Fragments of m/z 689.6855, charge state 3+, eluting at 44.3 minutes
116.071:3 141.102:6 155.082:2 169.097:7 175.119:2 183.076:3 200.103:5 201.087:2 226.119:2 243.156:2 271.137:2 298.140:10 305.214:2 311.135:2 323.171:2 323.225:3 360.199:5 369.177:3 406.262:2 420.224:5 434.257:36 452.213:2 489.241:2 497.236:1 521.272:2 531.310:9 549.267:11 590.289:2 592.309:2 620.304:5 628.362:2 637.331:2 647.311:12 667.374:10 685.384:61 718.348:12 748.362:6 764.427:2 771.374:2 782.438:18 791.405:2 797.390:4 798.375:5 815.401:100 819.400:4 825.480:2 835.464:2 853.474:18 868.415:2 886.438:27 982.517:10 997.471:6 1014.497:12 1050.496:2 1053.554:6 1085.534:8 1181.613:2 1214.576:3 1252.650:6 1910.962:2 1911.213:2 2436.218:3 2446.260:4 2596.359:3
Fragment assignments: y1 +R (175.119) | y4 +AGG (360.199) | y5 +E (489.241) | y6 +T (590.289) | y7 +G (647.311) | y8 +A (718.348) | y9 +P (815.401) | y10 +A (886.438) | y11 +Q (1014.497) | y12 +A (1085.534) | y13 +E (1214.576) | b1 +(tmtpro)-E (434.257) | b2 +P (531.310) | b3 +P (628.362) | b4 +G (685.384) | b5 +P (782.438) | b6 +A (853.474) | b7 +E (982.517) | b8 +A (1053.554) | b9 +Q (1181.613) | b10 +A (1252.650) | y9-H2O (797.390) | y9-NH3 (798.375) | y11-NH3 (997.471) | b4-H2O (667.374) | b5-H2O (764.427) | b6-H2O (835.464) | a1 (406.262) | a6 (825.480) | int(PA-CO) (141.102) | int(PG) (155.082) | int(PA) (169.097) | int(AE-H2O) (183.076) | int(AQ) (200.103) | int(AE) (201.087) | int(GPA) (226.119) | int(PAE) (298.140) | int(PGPA) (323.171) | int(PAEA) (369.177) | int(PPGPA) (420.224) | int(PGPAE) (452.213) | int(PAEAQ) (497.236) | int(PPGPAE) (549.267) | cleaved tag (305.214)
Interpretation: (tmtpro)-EPPGPAEAQAPAGTEAGGR (prob. 99%)
Formula: C81[13C]7H140N24[15N]2O31
Intensity explained: 90%
Organism: Rattus norvegicus
Observed mass: 2066.035 Da

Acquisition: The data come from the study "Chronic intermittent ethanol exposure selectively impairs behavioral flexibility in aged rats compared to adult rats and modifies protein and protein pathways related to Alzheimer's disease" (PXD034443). The sample was obtained from Rattus norvegicus. Experimental condition: material: hippocampus; time: young adult (8 weeks old at start); tmt mix: ethanol gavage and water gavage rats; fraction: 5. Protease for the digest: trypsin. MS instrument: Q Exactive HF.